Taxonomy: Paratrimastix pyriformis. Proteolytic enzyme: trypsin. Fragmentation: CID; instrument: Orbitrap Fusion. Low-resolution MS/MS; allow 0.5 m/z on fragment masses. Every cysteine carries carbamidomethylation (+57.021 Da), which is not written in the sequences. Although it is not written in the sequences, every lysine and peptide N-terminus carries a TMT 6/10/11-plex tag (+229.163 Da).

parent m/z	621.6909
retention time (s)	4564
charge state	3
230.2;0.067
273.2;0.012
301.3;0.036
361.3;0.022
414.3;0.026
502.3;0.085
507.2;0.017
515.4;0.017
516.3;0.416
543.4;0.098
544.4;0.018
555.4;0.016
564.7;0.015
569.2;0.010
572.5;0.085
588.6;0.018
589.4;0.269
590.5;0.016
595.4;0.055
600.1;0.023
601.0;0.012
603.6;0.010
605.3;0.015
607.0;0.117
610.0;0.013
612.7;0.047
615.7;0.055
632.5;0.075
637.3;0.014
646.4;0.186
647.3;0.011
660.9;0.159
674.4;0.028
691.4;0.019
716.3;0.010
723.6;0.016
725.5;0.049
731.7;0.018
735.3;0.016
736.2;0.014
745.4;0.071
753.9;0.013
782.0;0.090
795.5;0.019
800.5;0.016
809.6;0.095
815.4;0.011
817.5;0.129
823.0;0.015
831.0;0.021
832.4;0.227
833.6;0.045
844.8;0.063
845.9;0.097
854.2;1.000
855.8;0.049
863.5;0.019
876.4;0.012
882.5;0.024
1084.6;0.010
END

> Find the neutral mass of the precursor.
Multiplying (m/z − 1.00728) by 3 gives a neutral mass of 1862.051 Da.

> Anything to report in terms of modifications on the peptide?
No, none.

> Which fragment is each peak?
{"572.5": "y5", "832.4": "y7", "595.4": "y8²⁺", "660.9": "y9²⁺", "725.5": "y10²⁺", "782.0": "y11²⁺", "301.3": "b1", "414.3": "b2", "543.4": "b3", "674.4": "b4", "516.3": "b5²⁺", "745.4": "b9²⁺", "809.6": "b10²⁺", "646.4": "b7²⁺ or a4", "615.7": "precursor-H2O³⁺", "544.4": "b3+i", "833.6": "y7+i"}

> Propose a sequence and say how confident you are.
ALEMKPYPTQAR (99%)